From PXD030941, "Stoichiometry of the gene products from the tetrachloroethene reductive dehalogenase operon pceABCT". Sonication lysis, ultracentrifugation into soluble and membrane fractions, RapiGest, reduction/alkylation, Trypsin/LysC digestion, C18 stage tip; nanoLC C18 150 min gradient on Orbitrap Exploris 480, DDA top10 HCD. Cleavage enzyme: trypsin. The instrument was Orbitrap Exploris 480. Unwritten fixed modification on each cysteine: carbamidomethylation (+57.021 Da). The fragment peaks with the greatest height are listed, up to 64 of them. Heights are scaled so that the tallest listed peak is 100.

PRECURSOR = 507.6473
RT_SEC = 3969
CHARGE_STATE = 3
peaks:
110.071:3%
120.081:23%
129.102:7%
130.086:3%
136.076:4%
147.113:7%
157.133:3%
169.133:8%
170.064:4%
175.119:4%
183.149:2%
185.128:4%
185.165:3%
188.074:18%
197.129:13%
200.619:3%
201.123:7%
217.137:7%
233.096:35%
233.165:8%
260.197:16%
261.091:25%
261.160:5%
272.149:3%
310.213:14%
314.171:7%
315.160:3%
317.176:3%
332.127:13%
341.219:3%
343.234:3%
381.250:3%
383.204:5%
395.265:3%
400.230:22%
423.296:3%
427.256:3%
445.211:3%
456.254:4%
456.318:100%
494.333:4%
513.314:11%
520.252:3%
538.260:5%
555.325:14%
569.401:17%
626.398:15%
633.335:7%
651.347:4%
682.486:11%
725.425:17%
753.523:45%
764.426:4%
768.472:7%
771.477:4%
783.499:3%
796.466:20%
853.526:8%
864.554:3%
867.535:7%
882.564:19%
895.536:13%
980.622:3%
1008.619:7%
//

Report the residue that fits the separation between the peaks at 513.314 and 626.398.
That is a gap of 113.084, so it matches leucine or isoleucine (L/I) (residue mass 113.084).

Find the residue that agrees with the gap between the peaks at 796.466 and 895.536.
Observed 99.070, residue mass 99.068, matched to valine (V).

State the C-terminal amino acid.
R = arginine.

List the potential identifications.
RADLVIGAVLIPGAR (prob. 0.99)

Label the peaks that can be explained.
175.119 y1
200.619 y4++
341.219 VIGA internal
381.250 LIPG internal
383.204 y4-NH3
400.230 y4
423.296 VLIP internal
456.254 b4
513.314 y5
555.325 b5
626.398 y6
725.425 b7
768.472 a8
796.466 b8
853.526 y9
867.535 a9
895.536 b9
980.622 a10
1008.619 b10
Likely also present: MEALIPVLK/2 at m/z 507.31, with y1 147.113, y2 260.197, b2 261.091, b3 332.127, b4 445.211, y4 456.318, y5 569.401, y6 682.486, y7 753.523, y8 882.564